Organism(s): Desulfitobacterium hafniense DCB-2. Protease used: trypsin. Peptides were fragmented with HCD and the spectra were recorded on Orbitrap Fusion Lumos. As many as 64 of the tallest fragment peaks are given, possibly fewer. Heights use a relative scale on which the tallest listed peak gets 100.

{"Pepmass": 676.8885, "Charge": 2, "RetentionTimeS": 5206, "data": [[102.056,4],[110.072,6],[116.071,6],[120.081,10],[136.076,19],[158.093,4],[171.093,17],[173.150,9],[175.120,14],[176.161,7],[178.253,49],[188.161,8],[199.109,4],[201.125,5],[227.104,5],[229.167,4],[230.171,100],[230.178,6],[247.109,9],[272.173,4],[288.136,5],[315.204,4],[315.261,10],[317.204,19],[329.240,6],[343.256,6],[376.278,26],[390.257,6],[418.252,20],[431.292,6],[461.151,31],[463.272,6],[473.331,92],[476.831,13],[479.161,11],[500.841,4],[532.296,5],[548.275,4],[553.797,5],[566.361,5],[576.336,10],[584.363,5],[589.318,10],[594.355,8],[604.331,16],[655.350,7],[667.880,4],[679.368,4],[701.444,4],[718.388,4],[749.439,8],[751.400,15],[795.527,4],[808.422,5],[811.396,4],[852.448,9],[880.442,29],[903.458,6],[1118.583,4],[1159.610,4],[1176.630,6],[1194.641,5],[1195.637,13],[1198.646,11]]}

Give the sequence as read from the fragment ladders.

The precursor at m/z 676.8885 with charge 2+ has a neutral mass of 1351.762 Da.

Start at 19.018 (water plus a proton) and follow the y series from the C-terminus:
y1 376.278: +357.260 = K(+229.16)
y2 473.331: +97.053 = P
y4 749.439: +276.108 = a mass that would fit E + F
Mass difference, last y ion to MH+: 603.33 = unidentified residues

b ladder, starting at 1.007 for a proton, read from the N-terminus:
b1 317.204: +316.197 = S with the terminal +229.16
b2 418.252: +101.048 = T
b3 604.331: +186.079 = W
b4 751.400: +147.069 = F
b5 880.442: +129.042 = E
From the end of the b ladder to the whole peptide (MH+, less water): 454.32 = a mass that would fit K(+229.16) + P

The peptide [TMT6plex]-STWFEPK[TMT6plex] is the match, with a theoretical mass of 1351.754 Da.

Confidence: 0.99
Peak annotations: 376.278 y1, 473.331 y2, 749.439 y4, 317.204 b1, 418.252 b2, 604.331 b3, 751.400 b4, 880.442 b5, 584.363 y3-H2O, 390.257 a2, 576.336 a3, 852.448 a5, 667.880 precursor-H2O²⁺, 102.056 imm(E), 120.081 imm(F), 230.171 whole tag